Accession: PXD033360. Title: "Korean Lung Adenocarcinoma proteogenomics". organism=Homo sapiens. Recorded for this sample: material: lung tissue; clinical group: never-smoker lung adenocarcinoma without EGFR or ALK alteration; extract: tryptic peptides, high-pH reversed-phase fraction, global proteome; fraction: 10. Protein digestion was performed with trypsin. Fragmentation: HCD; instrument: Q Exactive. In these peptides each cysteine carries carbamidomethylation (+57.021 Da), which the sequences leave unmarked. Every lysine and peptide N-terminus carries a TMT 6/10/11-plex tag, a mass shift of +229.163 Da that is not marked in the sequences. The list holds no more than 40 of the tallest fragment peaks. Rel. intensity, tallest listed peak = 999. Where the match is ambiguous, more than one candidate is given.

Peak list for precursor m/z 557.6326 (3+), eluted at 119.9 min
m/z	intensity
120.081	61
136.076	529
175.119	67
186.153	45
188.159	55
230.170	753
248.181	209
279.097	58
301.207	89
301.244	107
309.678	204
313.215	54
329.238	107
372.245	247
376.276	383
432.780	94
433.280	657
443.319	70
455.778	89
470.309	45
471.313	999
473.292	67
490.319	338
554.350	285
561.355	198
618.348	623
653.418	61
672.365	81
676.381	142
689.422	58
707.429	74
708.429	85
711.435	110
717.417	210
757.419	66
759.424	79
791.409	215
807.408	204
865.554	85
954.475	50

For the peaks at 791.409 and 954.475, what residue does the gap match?
The interval measures 163.066 and matches tyrosine (Y), residue mass 163.063.

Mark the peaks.
376.276 [y(1) +K], 490.319 [y(2) +N], 561.355 [y(3) +A], 676.381 [y(4) +D], 791.409 [y(5) +D], 954.475 [y(6) +Y], 301.207 [b(1) +A], 372.245 [b(2) +A], 471.313 [b(3) +V], 618.348 [b(4) +M(ox)], 717.417 [b(5) +V], 473.292 [y(2)-NH3], 554.350 [b(4)-CH4SO], 653.418 [b(5)-CH4SO], 443.319 [a(3)], 689.422 [a(5)], 279.097 [internal YD], 136.076 [Imm-Y], 230.170 [cleaved tag]

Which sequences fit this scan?
AAVM(ox)VYDDANK
Confidence: 99%

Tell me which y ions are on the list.
y1, y2, y3, y4, y5 and y6.

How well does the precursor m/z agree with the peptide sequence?
Theory gives m/z 557.6323; the error is then +0.5 ppm.